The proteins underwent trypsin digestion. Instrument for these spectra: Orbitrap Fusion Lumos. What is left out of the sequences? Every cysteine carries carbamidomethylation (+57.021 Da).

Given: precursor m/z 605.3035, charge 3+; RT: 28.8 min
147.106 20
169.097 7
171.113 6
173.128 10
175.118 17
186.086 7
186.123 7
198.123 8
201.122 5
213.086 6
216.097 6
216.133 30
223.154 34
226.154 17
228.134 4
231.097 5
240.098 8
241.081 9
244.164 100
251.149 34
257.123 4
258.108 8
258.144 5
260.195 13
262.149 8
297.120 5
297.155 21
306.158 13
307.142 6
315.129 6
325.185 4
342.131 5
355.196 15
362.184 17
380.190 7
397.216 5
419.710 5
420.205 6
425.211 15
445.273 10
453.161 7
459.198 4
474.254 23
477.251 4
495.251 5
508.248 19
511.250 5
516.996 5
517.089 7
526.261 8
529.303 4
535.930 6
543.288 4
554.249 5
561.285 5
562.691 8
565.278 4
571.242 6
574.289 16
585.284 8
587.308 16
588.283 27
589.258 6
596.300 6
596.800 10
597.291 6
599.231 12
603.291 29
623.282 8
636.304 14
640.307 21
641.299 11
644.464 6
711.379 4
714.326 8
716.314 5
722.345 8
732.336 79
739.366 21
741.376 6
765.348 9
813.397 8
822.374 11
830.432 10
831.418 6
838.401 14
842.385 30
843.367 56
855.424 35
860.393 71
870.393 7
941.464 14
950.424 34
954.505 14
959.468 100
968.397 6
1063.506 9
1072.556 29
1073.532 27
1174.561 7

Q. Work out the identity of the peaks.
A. 244.164 = y2; 474.254 = y4; 603.291 = y5; 732.336 = y6; 860.393 = y7; 959.468 = y8; 1073.532 = y9; 1174.561 = y10; 216.133 = b2; 741.376 = b7; 855.424 = b8; 954.505 = b9; 226.154 = y2-H2O; 355.196 = y3-H2O; 585.284 = y5-H2O; 714.326 = y6-H2O; 842.385 = y7-H2O; 843.367 = y7-NH3; 941.464 = y8-H2O; 198.123 = b2-H2O; 495.251 = b5-NH3; 362.184 = b7-H2O^2+; 838.401 = b8-NH3; 419.710 = b8-NH3^2+; 597.291 = b11-H2O^2+; 169.097 = internal-PA; 213.086 = internal-ET-H2O; 216.097 = internal-TN; 228.134 = internal-VQ; 231.097 = internal-ET; 240.098 = internal-QE-H2O; 257.123 = internal-QQ; 258.108 = internal-QE; 297.155 = internal-PAQ; 425.211 = internal-PAQQ; 526.261 = internal-PAQQT

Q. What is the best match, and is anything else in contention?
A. SKPAQQTNVQEETEPK
Match confidence: confident

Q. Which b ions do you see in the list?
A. b2, b7, b8 and b9.

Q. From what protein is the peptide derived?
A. MICOS complex subunit (g.16531, A0A1B6H1I0, Cuerna arida), residues 49 to 64 (shared; other genes: 1).

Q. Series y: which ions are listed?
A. y2, y4, y5, y6, y7, y8, y9 and y10.

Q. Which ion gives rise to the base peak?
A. The annotation at m/z 959.468 is y8, which stands for the last 8 residues (VQEETEPK), charge 1+.